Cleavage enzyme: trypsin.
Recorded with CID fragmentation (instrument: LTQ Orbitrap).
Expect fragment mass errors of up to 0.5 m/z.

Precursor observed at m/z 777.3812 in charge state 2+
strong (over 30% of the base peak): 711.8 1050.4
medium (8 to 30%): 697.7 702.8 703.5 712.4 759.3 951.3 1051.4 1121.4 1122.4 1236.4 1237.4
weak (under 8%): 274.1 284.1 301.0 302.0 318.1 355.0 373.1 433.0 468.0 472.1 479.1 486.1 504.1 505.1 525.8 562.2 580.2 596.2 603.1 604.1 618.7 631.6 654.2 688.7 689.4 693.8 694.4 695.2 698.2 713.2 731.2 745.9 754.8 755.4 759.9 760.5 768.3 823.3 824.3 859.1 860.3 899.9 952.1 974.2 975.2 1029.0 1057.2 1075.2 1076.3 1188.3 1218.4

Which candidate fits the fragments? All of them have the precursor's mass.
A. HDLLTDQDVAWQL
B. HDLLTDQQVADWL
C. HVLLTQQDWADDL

Choose B, HDLLTDQQVADWL.

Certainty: confident, 99%
Fragment matches:
b12²⁺	711.8
b9	1050.4
b11	1236.4
b10	1121.4
b12-H2O²⁺	702.8
b9 M+1	1051.4
b8	951.3
b11 M+1	1237.4
b10 M+1	1122.4
b7	823.3
y4	504.1
b4	479.1
y2	318.1
y5	603.1
b5	580.2
y8	974.2
y3	433.0
b6	695.2
y6	731.2
b11²⁺	618.7
y4-H2O	486.1
precursor-H2O²⁺	768.3
y7	859.1
y2-NH3	301.0
b11-H2O	1218.4
b7 M+1	824.3
y8 M+1	975.2
y5 M+1	604.1
y7 M+1	860.3
y4 M+1	505.1